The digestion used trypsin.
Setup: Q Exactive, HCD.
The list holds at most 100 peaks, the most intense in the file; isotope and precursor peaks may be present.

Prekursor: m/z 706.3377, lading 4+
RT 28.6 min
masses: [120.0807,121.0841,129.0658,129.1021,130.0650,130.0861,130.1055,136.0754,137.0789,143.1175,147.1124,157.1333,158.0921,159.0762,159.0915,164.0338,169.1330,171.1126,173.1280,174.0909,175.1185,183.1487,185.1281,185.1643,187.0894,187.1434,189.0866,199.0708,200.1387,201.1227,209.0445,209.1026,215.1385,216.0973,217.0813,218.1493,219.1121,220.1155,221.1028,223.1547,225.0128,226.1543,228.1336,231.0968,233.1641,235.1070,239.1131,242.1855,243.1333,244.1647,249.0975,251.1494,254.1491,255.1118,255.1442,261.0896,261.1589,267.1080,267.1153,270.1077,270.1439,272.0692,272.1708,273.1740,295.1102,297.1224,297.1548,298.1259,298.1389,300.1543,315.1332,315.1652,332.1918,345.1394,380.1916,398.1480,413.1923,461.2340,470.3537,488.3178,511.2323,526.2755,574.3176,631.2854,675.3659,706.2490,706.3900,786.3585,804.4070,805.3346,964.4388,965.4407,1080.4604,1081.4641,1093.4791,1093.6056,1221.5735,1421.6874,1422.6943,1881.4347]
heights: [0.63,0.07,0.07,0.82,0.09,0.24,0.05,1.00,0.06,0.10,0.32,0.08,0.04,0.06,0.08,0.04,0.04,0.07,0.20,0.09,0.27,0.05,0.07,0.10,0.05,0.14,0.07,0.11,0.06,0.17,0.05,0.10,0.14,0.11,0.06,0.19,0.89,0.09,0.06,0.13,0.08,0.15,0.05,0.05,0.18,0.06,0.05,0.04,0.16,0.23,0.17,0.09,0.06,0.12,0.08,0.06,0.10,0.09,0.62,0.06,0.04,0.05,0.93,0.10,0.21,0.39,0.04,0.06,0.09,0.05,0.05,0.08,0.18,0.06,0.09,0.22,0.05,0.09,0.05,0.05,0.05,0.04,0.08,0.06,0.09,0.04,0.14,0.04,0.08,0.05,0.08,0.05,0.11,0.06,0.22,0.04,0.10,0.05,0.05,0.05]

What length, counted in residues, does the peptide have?
23 residues in total.

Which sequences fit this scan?
YMMEHIFQHAISLKEC[+57.0215]ETLENAK
Confidence: very high, 99%

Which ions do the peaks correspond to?
136.0754 imm. Y, 129.1021 y1-H2O, 120.0807 imm. F, 267.1153 a2, 147.1124 y1, 130.0861 y1-NH3, 398.1480 int MEH, 1093.4791 y9, 295.1102 b2, 218.1493 y2, 332.1918 y3, 201.1227 y2-NH3, 1080.4604 b8, 1221.5735 y10, 380.1916 int EHI, 461.2340 y4, 675.3659 y6, 315.1652 y3-NH3, 804.4070 y7, 964.4388 y8, 574.3176 y5, 121.0841 imm. F isotope, 200.1387 y2-H2O, 1081.4641 b8 isotope, 137.0789 imm. Y isotope, 805.3346 b6, 965.4407 y8 isotope, 413.1923 int FQH, 1421.6874 y12, 130.1055 y1-H2O isotope, 1422.6943 y12 isotope, 511.2323 int MEHI, 526.2755 int HIFQ

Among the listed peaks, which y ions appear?
y1, y2, y3, y4, y5, y6, y7, y8, y9, y10 and y12.

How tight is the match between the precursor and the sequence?
That is an error of -0.7 ppm, since the calculated m/z is 706.3382.